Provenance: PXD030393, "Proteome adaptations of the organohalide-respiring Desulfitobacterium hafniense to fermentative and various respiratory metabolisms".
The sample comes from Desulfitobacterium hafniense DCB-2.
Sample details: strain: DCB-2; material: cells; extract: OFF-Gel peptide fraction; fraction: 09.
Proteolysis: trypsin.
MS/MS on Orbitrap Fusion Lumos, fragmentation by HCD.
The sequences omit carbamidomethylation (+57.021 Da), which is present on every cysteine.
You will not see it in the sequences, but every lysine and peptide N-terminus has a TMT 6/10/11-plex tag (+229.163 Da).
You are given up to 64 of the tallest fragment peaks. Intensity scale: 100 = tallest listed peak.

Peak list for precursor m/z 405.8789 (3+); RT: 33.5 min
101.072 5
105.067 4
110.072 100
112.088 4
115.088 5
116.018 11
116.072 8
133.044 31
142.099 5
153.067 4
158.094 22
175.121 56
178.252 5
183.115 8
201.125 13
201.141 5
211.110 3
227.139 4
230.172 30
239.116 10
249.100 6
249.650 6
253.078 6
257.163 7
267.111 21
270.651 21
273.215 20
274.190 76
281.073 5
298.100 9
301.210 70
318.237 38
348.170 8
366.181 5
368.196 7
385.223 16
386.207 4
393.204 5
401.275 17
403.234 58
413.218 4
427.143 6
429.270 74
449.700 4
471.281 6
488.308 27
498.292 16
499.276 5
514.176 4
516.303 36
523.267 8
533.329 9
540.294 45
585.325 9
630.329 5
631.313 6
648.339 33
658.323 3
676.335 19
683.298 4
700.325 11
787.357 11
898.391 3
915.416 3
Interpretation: AQSCHEVR
Chance of being right: 0.99
Other possibilities: none
Modified residues: only the fixed ones; Formula: C46[13C]4H83N16[15N]O16S; Precursor mass error: +9.8 ppm; Explained intensity: 83%; Backbone bonds with an ion: 7 of 7; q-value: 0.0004; Taxon: Desulfitobacterium hafniense; Measured neutral mass: 1214.615 Da; Specificity: one end was not made by the enzyme
Identified fragments: Imm-Q at 101.072, Imm-H at 110.072, Imm-R-NH3 at 112.088, Imm-C(cam) at 133.044, y1-NH3 at 158.094, y1 at 175.121, cleaved tag at 230.172, HE-CO internal at 239.116, HE-H2O internal at 249.100, y2-NH3 at 257.163, HE internal at 267.111, y4²⁺ at 270.651, a1 at 273.215, y2 at 274.190, CH internal at 298.100, b1 at 301.210, HEV-H2O internal at 348.170, HEV internal at 366.181, y3-H2O at 385.223, y3-NH3 at 386.207, a2 at 401.275, y3 at 403.234, CHE internal at 427.143, b2 at 429.270, y7-NH3²⁺ at 449.700, a3 at 488.308, b3-H2O at 498.292, b3-NH3 at 499.276, SCHE internal at 514.176, b3 at 516.303, y4-NH3 at 523.267, y4 at 540.294, a4 at 648.339, b4-H2O at 658.323, b4 at 676.335, y5-NH3 at 683.298, y5 at 700.325, y6 at 787.357, y7-NH3 at 898.391, y7 at 915.416